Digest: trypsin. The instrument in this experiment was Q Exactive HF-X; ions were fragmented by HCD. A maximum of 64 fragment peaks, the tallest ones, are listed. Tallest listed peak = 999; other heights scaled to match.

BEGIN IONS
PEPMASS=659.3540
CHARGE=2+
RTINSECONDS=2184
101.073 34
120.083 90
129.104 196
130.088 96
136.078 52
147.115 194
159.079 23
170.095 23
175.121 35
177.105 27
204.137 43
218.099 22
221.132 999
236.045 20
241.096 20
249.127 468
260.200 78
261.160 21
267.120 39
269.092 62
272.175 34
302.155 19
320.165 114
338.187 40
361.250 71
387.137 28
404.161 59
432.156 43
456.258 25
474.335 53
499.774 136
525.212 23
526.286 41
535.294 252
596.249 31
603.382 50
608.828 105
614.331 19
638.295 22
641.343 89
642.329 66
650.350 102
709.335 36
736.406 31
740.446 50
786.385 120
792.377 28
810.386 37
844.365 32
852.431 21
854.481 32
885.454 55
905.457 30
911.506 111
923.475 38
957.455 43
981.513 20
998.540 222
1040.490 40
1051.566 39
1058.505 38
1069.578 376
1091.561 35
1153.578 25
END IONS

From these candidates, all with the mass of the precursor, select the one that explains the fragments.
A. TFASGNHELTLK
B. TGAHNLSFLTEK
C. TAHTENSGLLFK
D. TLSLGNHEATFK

Answer: A

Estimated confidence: very high
What each peak is:
120.083: imm(F)
129.104: y1-H2O
130.088: y1-NH3
147.115: y1
159.079: internal AS
221.132: a2
249.127: b2
260.200: y2
302.155: b3-H2O
320.165: b3
361.250: y3
456.258: y8 2+
474.335: y4
499.774: y9 2+
526.286: y10-H2O 2+
535.294: y10 2+
603.382: y5
608.828: y11 2+
650.350: precursor-H2O 2+
740.446: y6
844.365: b8
854.481: y7
911.506: y8
957.455: b9
981.513: y9-NH3
998.540: y9
1040.490: b10-H2O
1051.566: y10-H2O
1058.505: b10
1069.578: y10
1153.578: b11-H2O